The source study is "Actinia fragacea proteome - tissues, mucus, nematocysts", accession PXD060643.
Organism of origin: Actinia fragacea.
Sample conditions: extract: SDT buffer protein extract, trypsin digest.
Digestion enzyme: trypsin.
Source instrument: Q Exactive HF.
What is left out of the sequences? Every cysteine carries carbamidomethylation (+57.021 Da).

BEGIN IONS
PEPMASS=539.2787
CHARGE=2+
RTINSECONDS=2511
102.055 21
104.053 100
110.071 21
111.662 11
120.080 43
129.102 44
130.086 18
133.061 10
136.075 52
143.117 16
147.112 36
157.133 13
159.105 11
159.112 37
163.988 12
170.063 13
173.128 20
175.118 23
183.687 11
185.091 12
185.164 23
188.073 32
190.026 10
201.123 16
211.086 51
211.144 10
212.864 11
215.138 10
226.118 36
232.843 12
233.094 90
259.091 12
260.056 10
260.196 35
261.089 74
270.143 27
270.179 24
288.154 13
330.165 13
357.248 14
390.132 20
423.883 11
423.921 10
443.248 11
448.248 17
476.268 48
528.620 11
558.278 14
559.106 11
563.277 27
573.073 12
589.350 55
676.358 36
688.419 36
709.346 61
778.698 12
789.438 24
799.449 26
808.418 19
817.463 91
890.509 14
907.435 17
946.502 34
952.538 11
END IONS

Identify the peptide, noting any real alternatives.
* MEEVLSELK | secure, 99%

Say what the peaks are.
102.055 → imm E
104.053 → imm M
129.102 → y1-H2O+
130.086 → y1-NH3+
147.112 → y1+
233.094 → a2+
260.196 → y2+
261.089 → b2+
330.165 → LSE internal
390.132 → b3+
443.248 → LSEL internal
476.268 → y4+
589.350 → y5+
688.419 → y6+
799.449 → y7-H2O+
817.463 → y7+
946.502 → y8+

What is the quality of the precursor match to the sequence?
+0.4 ppm, based on a calculated m/z of 539.2785.

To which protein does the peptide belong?
Malate dehydrogenase (LOC116287870, A0A6P8H4G2, Actinia tenebrosa), residues 321 to 329.

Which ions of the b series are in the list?
b2 and b3.

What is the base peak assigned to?
The peak at m/z 104.053 belongs to imm M, i.e. the immonium ion of methionine.